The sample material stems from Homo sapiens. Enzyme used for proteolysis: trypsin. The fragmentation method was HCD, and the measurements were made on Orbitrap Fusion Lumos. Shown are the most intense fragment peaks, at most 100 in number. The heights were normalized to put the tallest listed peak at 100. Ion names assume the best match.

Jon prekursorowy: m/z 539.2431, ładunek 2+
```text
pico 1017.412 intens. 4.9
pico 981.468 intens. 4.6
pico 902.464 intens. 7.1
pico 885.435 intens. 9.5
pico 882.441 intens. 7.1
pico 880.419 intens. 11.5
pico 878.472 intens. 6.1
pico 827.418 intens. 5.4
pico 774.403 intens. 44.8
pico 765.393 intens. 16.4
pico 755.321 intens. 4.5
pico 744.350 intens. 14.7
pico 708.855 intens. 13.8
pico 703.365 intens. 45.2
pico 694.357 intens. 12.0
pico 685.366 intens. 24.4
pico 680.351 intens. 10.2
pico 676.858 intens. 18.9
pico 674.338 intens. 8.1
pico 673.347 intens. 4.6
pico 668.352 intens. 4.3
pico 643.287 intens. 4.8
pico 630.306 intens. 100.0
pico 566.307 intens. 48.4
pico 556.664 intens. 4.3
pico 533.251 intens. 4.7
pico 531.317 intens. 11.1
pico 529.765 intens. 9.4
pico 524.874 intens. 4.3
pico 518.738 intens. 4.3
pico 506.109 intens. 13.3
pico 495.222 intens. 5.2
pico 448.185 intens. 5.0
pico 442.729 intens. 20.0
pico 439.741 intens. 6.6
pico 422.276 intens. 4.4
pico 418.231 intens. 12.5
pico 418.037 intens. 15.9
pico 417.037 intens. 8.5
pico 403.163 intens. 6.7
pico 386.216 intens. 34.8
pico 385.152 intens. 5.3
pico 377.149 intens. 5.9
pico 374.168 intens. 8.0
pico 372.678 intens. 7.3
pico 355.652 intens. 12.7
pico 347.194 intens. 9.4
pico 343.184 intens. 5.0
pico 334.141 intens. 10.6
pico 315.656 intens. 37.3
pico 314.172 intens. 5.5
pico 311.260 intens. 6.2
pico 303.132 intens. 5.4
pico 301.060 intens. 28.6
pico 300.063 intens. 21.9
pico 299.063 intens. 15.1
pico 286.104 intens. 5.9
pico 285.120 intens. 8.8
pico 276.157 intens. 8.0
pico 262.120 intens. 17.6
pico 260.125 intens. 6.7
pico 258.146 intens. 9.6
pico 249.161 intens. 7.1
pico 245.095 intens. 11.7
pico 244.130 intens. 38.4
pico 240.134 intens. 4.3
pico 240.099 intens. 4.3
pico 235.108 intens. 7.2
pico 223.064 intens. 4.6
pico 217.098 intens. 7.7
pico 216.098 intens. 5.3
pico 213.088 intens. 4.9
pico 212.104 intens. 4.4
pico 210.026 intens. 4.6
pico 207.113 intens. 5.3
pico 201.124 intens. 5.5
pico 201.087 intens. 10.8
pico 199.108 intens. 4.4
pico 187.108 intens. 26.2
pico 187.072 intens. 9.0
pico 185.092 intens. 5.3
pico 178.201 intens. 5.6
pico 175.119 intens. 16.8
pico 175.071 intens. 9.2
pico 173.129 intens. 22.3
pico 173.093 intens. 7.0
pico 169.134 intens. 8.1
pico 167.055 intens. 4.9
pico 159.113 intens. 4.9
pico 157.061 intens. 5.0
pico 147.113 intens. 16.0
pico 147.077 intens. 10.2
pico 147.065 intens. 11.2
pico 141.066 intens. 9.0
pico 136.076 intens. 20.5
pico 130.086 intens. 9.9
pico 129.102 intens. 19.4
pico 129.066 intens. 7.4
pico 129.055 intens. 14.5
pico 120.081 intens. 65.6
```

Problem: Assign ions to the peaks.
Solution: 175.119 is y1 +R; 386.216 is y3 +PN; 533.251 is y4 +M[+15.9949]; 630.306 is y5 +P; 315.656 is y5++; 744.350 is y6 +N; 372.678 is y6++; 187.072 is b2 +AD; 334.141 is b3 +F; 448.185 is b4 +N; 566.307 is y5-CH4SO; 680.351 is y6-CH4SO; 827.418 is y7-CH4SO; 377.149 is int(DFN); 120.081 is F immonium

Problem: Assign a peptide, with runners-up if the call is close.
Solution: ADFNPM[+15.9949]PNR
Probability: 99%
Alternative assignments: none
Probable second peptide in the scan: SSQAGDIAAEK [z=2] - 147.113 is y1; 175.071 is b2; 276.157 is y2; 303.132 is b3; 347.194 is y3; 374.168 is b4; 418.231 is y4; 531.317 is y5; 703.365 is y7; 774.403 is y8; 902.464 is y9